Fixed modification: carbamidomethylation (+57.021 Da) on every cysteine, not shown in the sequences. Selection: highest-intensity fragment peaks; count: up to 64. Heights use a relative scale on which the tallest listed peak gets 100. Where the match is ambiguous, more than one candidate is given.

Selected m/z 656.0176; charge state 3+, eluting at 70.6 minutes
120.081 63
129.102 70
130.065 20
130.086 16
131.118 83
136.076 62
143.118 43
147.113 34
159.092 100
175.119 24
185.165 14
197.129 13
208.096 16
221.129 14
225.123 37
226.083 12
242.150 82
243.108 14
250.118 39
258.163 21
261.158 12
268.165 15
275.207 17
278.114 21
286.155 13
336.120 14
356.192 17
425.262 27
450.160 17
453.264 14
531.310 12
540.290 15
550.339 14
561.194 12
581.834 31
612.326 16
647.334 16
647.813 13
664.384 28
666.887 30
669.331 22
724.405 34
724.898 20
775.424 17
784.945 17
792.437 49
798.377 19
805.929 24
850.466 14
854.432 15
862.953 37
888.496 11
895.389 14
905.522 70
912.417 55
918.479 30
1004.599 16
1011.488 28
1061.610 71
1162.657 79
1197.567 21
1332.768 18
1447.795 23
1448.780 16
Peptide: IQNYDGLTGVLQNFQKK
Probability correct: 0.99
Modified residues: none | Molecular formula: C88H140N24O27 | Error: -0.5 ppm | Precursor neutral mass: 1965.031 Da | Order not shown by the fragments: I1-Q2, G6-L7, F14-Q15
Ions assigned:
120.081	F immonium
129.102	y1-H2O
130.086	y1-NH3
136.076	Y immonium
147.113	y1
225.123	b2-NH3
242.150	b2
243.108	QN internal
250.118	NY-CO internal
275.207	y2
278.114	NY internal
336.120	YDG internal
356.192	b3
450.160	NYDG internal
453.264	y7++
531.310	y9++
550.339	y4
581.834	y10++
664.384	y5
666.887	y12++
724.405	y13++
792.437	y6
805.929	y14++
854.432	y15-NH3++
862.953	y15++
888.496	y7-NH3
905.522	y7
918.479	y16-NH3++
1004.599	y8
1061.610	y9
1162.657	y10
1332.768	y12
1447.795	y13

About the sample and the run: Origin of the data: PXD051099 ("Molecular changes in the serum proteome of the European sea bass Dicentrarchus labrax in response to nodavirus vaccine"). The sample is from Dicentrarchus labrax. Experimental condition: material: blood serum. The peptides result from digestion with trypsin. Measured on Orbitrap Exploris 480.